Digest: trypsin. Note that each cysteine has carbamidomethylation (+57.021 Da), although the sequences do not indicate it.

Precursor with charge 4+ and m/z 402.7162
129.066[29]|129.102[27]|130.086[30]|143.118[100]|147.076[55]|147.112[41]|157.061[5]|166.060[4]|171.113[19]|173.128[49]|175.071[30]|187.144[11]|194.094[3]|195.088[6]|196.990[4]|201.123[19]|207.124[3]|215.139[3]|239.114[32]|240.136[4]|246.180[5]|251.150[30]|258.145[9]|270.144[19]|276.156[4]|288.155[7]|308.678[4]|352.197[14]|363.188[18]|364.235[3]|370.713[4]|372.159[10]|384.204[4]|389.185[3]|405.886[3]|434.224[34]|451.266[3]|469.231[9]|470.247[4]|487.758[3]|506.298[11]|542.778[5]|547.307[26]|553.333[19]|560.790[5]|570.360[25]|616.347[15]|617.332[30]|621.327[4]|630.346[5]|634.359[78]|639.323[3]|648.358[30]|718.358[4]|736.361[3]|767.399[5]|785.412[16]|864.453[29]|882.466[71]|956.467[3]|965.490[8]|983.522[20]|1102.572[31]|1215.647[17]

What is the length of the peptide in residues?
Length: 15 residues.

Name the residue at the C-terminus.
Lysine, i.e. K.

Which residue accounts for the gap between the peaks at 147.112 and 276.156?
Observed difference: 129.044. Matching residue: glutamate (E). Residue mass: 129.043.

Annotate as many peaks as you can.
147.112 -> y(1) +K, 276.156 -> y(2) +E, 363.188 -> y(3) +S, 434.224 -> y(4) +A, 547.307 -> y(5) +L, 648.358 -> y(6) +T, 785.412 -> y(7) +H, 882.466 -> y(8) +P, 983.522 -> y(9) +T, 560.790 -> y(10)++ +H, 617.332 -> y(11)++ +L, 175.071 -> b(2) +SS, 129.102 -> y(1)-H2O, 130.086 -> y(1)-NH3, 258.145 -> y(2)-H2O, 630.346 -> y(6)-H2O, 767.399 -> y(7)-H2O, 384.204 -> y(7)-H2O++, 864.453 -> y(8)-H2O, 1102.572 -> y(10)-H2O, 1215.647 -> y(11)-H2O, 157.061 -> b(2)-H2O, 147.076 -> a(2), 173.128 -> internal SL-CO, 187.144 -> internal TL-CO, 201.123 -> internal SL, 215.139 -> internal TL, 239.114 -> internal HT, 251.150 -> internal LH, 270.144 -> internal SSL-H2O, 288.155 -> internal SSL, 352.197 -> internal LHT, 364.235 -> internal LLH, 451.266 -> internal SLLH

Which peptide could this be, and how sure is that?
#1 SSSLLHTPHTLASEK, 0.98